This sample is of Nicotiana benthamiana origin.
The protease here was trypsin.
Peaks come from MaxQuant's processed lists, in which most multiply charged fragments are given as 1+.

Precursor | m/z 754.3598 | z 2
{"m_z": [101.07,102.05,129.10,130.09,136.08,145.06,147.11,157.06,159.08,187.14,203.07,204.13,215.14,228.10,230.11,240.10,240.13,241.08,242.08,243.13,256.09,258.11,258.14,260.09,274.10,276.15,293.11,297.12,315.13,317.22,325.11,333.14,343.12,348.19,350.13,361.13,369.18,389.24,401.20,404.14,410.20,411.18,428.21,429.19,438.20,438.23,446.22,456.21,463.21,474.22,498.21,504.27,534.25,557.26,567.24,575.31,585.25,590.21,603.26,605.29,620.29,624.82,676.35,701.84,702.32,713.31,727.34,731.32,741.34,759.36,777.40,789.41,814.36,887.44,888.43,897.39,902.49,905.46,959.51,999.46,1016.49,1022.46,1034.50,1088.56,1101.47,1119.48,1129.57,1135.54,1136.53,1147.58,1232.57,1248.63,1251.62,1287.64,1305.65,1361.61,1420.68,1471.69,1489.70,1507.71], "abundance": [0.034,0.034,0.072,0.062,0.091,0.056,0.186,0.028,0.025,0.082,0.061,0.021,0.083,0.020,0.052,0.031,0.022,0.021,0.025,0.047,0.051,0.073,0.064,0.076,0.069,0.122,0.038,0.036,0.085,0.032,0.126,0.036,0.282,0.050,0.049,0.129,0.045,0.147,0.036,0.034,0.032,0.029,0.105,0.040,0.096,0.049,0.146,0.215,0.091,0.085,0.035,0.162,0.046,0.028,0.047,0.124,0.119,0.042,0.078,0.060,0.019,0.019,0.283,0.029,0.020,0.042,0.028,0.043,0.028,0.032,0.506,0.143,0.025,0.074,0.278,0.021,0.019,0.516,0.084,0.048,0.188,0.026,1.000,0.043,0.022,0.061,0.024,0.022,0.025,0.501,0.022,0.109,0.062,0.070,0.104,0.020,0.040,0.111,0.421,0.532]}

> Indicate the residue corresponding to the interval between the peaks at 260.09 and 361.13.
Subtraction gives 101.04, which matches the residue mass of threonine (T) (101.05).

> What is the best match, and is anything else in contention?
1) SN(deam)GTLEQTTADLEK [99%]

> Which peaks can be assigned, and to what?
m/z 1034.50: y9
m/z 1507.71: prec
m/z 905.46: y8
m/z 777.40: y7
m/z 1147.58: y10
m/z 676.35: y6
m/z 343.12: b4-H2O
m/z 888.43: y8-NH3
m/z 456.21: b5-H2O
m/z 1016.49: y9-H2O
m/z 147.11: y1
m/z 504.27: y4
m/z 389.24: y3
m/z 446.22: a5
m/z 361.13: b4
m/z 575.31: y5
m/z 276.15: y2
m/z 585.25: b6-H2O
m/z 1248.63: y11
m/z 1305.65: y12
m/z 474.22: b5
m/z 215.14: int(TL)
m/z 187.14: int(TL-CO)
m/z 603.26: b6
m/z 260.09: b3
m/z 887.44: y8-H2O
m/z 258.11: int(EQ)
m/z 129.10: y1-H2O
m/z 1287.64: y12-H2O
m/z 274.10: int(N(deam)GT)
m/z 258.14: y2-H2O
m/z 130.09: y1-NH3
m/z 1119.48: b11
m/z 203.07: b2
m/z 230.11: int(QT)
m/z 256.09: int(N(deam)GT-H2O)
m/z 243.13: int(LE)
m/z 731.32: b7
m/z 713.31: b7-H2O
m/z 1420.68: y13
m/z 333.14: a4
m/z 102.05: immonium E
m/z 101.07: immonium Q
m/z 240.10: int(EQ-H2O)
m/z 701.84: y13-H2O++
m/z 814.36: b8-H2O
m/z 159.08: int(GT)
m/z 242.08: b3-H2O
m/z 1129.57: y10-H2O
m/z 1101.47: b11-H2O
m/z 1232.57: b12
m/z 1361.61: b13
m/z 624.82: y11++

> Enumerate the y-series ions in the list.
y1, y2, y3, y4, y5, y6, y7, y8, y9, y10, y11, y12 and y13.